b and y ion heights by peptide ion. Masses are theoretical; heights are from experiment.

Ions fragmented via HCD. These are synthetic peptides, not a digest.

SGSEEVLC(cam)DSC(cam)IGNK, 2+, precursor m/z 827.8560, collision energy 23
147.1128/6 = y1, 232.0928/3 = b3, 261.1557/7 = y2, 318.1772/40 = y3
361.1354/8 = b4, 431.2613/11 = y4, 490.1780/22 = b5, 589.2464/43 = b6
591.2919/8 = y5, 678.3239/14 = y6, 702.3304/31 = b7, 712.3132/5 = y12^2
755.8292/6 = y13^2, 793.3509/26 = y7, 862.3611/10 = b8, 953.3815/82 = y8
977.3881/7 = b9, 1064.4200/3 = b10, 1066.4656/100 = y9, 1165.5341/33 = y10
1224.4507/5 = b11, 1294.5767/16 = y11, 1337.5348/14 = b12, 1394.5563/3 = b13
1423.6191/2 = y12, 1508.5992/3 = b14

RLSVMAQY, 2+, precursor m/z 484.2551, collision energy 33
182.0812/77 = y1, 294.1703/2 = b5^2, 310.1397/5 = y2, 329.6889/6 = b6^2
357.2245/7 = b3, 393.7182/1 = b7^2, 456.2929/52 = b4, 587.3334/100 = b5
658.3705/94 = b6, 786.4291/65 = b7

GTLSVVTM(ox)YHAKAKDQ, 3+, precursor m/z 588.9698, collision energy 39
147.0764/100 = y1, 159.0764/39 = b2, 262.1034/39 = y2, 272.1605/5 = b3
359.1925/13 = b4, 390.1983/27 = y3, 399.2169/16 = y7^2, 458.2609/3 = b5
461.2354/25 = y4, 480.7485/11 = y8^2, 554.2662/12 = y9^2, 588.7896/6 = b11^2
589.3304/38 = y5, 604.7900/17 = y10^2, 654.3243/19 = y11^2, 660.3675/44 = y6
703.8585/5 = y12^2, 752.4030/4 = b14^2, 797.4265/34 = y7, 854.4404/4 = y15^2
960.4897/21 = y8, 1107.5251/4 = y9, 1208.5729/6 = y10

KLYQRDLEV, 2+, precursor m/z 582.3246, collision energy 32
118.0863/4 = y1, 242.1863/8 = b2, 402.7218/11 = b6^2, 405.2496/3 = b3
459.2638/6 = b7^2, 523.7851/25 = b8^2, 631.3409/8 = y5, 689.4093/2 = b5
759.3995/18 = y6, 804.4363/9 = b6, 917.5203/5 = b7, 922.4629/100 = y7
1035.5470/63 = y8, 1046.5629/7 = b8

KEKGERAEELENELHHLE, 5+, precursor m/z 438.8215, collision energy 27
148.0604/100 = y1, 258.1448/4 = b2, 261.1445/37 = y2, 268.1348/16 = y4^2
310.1664/2 = b8^3, 324.6768/54 = y5^2, 353.1806/16 = b9^3, 378.5244/5 = y9^3
386.2398/2 = b3, 389.1981/9 = y6^2, 390.8753/5 = b10^3, 398.2034/40 = y3
433.8895/16 = b11^3, 446.2196/37 = y7^2, 464.7460/10 = b8^2, 471.9038/11 = b12^3
488.2318/1 = y12^3, 510.7409/53 = y8^2, 514.9180/6 = b13^3, 529.2673/72 = b9^2
535.2623/85 = y4, 567.2829/15 = y9^2, 572.3038/5 = b5, 583.2797/2 = y14^3
585.8093/46 = b10^2, 598.2990/6 = b15^3, 602.2869/6 = y15^3, 631.8042/2 = y10^2
643.9853/15 = b16^3, 644.9852/2 = y16^3, 648.3464/21 = y5, 650.3306/49 = b11^2
707.3521/38 = b12^2, 771.8734/9 = b13^2, 777.3890/5 = y6, 828.4154/7 = b14^2
874.4159/2 = y14^2, 891.4319/2 = y7, 896.9448/12 = b15^2